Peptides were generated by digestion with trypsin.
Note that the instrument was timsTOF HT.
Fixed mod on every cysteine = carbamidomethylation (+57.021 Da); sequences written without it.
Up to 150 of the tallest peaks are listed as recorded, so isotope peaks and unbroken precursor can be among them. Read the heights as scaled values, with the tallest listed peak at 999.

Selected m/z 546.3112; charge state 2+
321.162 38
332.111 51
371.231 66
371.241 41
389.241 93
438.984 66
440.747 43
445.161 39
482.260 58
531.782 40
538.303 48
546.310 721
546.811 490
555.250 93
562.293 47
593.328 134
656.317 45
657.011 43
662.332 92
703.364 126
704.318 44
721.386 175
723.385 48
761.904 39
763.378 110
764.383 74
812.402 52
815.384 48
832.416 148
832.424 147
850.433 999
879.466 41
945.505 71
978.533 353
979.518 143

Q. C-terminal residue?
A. It is lysine (K).

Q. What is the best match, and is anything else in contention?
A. LKEQGFELK 99%

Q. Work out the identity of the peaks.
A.
y7	850.433
parent^2	546.310
parent^2 isotope	546.811
y8	978.533
y6	721.386
b7	832.416
y5	593.328
b6	703.364
y3	389.241
b8	945.505
b3	371.231
b4-17	482.260
b5-18	538.303
b7-17	815.384

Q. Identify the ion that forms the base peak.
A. m/z 850.433 is y7: the last 7 residues (EQGFELK), charge 1+.

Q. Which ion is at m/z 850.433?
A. The identity of the m/z 850.433 peak is y7: the last 7 residues (EQGFELK), charge 1+.

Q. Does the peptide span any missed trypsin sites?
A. Missed cleavages: 1; C-terminal to K2.

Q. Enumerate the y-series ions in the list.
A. y3, y5, y6, y7 and y8.